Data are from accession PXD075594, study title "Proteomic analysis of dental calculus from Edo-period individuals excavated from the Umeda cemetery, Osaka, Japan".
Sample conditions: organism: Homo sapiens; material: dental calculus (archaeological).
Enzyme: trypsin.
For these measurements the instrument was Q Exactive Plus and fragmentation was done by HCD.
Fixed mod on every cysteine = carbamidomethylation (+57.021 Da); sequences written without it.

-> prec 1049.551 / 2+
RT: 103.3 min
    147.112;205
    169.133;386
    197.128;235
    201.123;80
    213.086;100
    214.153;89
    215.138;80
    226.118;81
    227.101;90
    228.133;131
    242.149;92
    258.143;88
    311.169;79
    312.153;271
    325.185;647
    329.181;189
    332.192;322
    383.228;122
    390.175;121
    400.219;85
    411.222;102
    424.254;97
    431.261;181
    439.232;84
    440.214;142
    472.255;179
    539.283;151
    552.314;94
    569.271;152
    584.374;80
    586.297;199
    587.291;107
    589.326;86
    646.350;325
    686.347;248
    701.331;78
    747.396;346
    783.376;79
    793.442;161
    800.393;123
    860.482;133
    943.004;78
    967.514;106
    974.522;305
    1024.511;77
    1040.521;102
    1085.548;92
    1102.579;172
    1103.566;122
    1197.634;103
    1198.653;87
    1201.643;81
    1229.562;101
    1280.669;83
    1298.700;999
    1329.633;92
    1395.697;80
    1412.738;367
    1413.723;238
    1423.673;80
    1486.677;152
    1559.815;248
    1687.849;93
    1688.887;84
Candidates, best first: {"VDPVQFNPVQNLTGSAVGQK": "98%"}
Calculated monoisotopic mass: 2097.0855 Da | Specificity: one end was not made by the enzyme | Order not fixed by the main ion series: V1-P3, S15-A16, G18-Q19
Peak annotations:
y1: 147.112
internal-PV-CO: 169.133
internal-PV: 197.128
internal-DP: 213.086
internal-LT: 215.138
internal-VQ: 228.133
y2-NH3: 258.143
internal-NPV: 311.169
b3: 312.153
internal-PVQ: 325.185
internal-NLT: 329.181
y3: 332.192
a4: 383.228
internal-QFN: 390.175
b4: 411.222
y4: 431.261
internal-DPVQ: 440.214
internal-PVQF: 472.255
b5: 539.283
internal-PVQNL: 552.314
internal-PVQFN: 586.297
y6: 589.326
y7: 646.350
b6: 686.347
y8: 747.396
b7: 800.393
y9: 860.482
y10: 974.522
y11-NH3: 1085.548
y11: 1102.579
y12: 1201.643
y13: 1298.700
y14: 1412.738
y15: 1559.815
y16: 1687.849